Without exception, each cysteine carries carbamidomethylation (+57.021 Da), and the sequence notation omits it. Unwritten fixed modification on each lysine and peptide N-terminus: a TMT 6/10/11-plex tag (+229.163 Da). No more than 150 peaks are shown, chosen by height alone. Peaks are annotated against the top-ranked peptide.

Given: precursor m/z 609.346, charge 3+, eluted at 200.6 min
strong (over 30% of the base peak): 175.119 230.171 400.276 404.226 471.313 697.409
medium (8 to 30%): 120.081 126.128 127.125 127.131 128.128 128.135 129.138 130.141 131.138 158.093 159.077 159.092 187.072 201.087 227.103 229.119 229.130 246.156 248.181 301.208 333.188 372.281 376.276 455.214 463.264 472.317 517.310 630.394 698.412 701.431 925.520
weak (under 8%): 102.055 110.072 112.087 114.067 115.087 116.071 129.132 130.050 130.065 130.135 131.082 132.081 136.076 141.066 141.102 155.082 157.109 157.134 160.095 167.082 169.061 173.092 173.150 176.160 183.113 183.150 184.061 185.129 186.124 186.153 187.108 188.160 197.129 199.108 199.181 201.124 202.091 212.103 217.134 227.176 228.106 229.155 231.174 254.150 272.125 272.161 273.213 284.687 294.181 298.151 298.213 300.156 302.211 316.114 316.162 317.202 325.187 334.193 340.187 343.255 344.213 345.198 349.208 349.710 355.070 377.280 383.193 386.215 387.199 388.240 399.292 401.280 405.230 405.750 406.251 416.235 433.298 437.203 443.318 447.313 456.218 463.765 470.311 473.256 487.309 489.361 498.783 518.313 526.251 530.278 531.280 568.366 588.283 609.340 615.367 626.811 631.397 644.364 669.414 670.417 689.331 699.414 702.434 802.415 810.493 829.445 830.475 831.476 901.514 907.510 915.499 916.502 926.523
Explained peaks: 175.119 y(1), 246.156 y(2), 333.188 y(3), 404.226 y(4), 517.310 y(5), 630.394 y(6), 701.431 y(7), 830.475 y(8), 901.514 y(9), 301.208 b(1), 400.276 b(2), 471.313 b(3), 568.366 b(4), 697.409 b(5), 810.493 b(6), 925.520 b(7), 157.109 y(1)-H2O, 158.093 y(1)-NH3, 229.130 y(2)-NH3, 316.162 y(3)-NH3, 386.215 y(4)-H2O, 387.199 y(4)-NH3, 907.510 b(7)-H2O, 273.213 a(1), 372.281 a(2), 443.318 a(3), 669.414 a(5), 131.082 int AS-CO, 141.066 int AS-H2O, 157.134 int AL-CO, 159.077 int AS, 173.092 int AE-CO, 185.129 int AL, 187.072 int DA, 199.108 int PE-CO, 199.181 int LL-CO, 201.087 int AE, 201.124 int LD-CO, 227.103 int PE, 227.176 int LL, 229.119 int LD, 254.150 int LAS-H2O, 272.125 int AEA, 272.161 int LAS, 298.213 int ALL, 300.156 int LDA, 316.114 int DAE, 340.187 int PEL, 455.214 int PELD, 526.251 int PELDA, 102.055 E immonium, 112.087 R-NH3 immonium, 230.171 cleaved tag, 126.128 reporter, 127.125 reporter, 127.131 reporter, 128.128 reporter, 128.135 reporter, 129.132 reporter, 129.138 reporter, 130.135 reporter, 130.141 reporter, 131.138 reporter, 202.091 int AE+i, 228.106 int PE+i, 231.174 cleaved tag+i, 302.211 b(1)+i, 334.193 y(3)+i, 401.280 b(2)+i, 405.230 y(4)+i, 456.218 int PELD+i, 472.317 b(3)+i, 518.313 y(5)+i, 631.397 y(6)+i, 670.417 a(5)+i, 698.412 b(5)+i, 699.414 b(5)+2i, 702.434 y(7)+i, 831.476 y(8)+i, 926.523 b(7)+i
Hits:
- AVAPELDAEALLASAR (99%)
Mods: only the fixed ones | Intensity explained: 76% | Bonds covered: 15 of 15

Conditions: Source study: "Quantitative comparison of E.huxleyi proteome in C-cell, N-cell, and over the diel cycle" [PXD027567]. Species: Emiliania huxleyi. The digestion used trypsin. Tandem mass spectra were obtained on Q Exactive HF by means of HCD fragmentation.